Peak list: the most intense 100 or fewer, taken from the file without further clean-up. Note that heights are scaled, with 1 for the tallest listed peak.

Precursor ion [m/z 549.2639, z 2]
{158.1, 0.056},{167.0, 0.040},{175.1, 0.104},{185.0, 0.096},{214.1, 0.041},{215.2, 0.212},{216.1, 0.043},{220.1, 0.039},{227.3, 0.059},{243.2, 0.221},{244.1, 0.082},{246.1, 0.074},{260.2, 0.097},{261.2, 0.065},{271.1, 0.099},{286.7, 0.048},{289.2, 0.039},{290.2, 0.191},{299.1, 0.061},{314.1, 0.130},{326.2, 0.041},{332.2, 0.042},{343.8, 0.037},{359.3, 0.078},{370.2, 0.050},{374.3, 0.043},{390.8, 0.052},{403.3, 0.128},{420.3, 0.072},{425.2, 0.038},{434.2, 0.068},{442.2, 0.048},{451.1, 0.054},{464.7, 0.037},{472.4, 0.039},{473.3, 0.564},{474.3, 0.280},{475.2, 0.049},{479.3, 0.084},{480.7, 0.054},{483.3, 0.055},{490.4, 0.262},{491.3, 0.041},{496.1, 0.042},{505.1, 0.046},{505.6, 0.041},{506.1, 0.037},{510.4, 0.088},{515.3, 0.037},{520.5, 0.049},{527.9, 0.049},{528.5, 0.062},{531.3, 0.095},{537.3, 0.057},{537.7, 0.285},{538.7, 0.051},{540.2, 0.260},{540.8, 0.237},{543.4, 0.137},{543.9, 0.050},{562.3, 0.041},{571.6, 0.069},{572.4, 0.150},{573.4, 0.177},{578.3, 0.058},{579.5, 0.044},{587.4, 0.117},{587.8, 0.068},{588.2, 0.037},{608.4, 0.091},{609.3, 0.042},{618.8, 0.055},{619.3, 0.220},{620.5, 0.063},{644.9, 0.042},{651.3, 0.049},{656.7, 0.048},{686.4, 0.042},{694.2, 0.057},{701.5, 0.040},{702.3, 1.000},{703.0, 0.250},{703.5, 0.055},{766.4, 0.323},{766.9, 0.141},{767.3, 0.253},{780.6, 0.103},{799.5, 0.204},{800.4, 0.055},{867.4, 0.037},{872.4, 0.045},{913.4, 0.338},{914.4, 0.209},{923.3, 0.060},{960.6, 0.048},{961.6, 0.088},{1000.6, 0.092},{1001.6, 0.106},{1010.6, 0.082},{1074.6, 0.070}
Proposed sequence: PSFFESLDR
Estimated probability: 99%
Chemical formula: C50H72N12O16
Calculated monoisotopic mass: 1096.5189 Da
Mass error: -5.2 ppm
Matched intensity: 31%
Backbone bonds with an ion: 8 of 8
Source protein: Uncharacterized protein (AB1Y20_011493, A0AB34IGJ2)
Residues: 2-10
Organism: Prymnesium parvum
Assignments: y1 at 175.1, y2 at 290.2, y3 at 403.3, y4 at 490.4, y5 at 619.3, y6 at 766.4, y7 at 913.4, y8 at 1000.6, b2 at 185.0, b3 at 332.2, b4 at 479.3, b5 at 608.4, y1-NH3 at 158.1, y4-NH3 at 473.3, b3-H2O at 314.1, parent-H2O 2+ at 540.2, y4 isotope at 491.3, b5 isotope at 609.3, y7 isotope at 914.4

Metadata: Sample: Prymnesium parvum. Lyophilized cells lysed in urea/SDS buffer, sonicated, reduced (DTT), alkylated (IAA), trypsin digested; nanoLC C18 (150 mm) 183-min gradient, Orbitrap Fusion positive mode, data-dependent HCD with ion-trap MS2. Sample details: strain: 12B1; material: lyophilized cell pellet; extract: tryptic peptides (urea/SDS lysate). Protease used: trypsin. The instrument in this experiment was Orbitrap Fusion; ions were fragmented by CID. Fragments were measured at unit resolution, so match them within 0.5 m/z.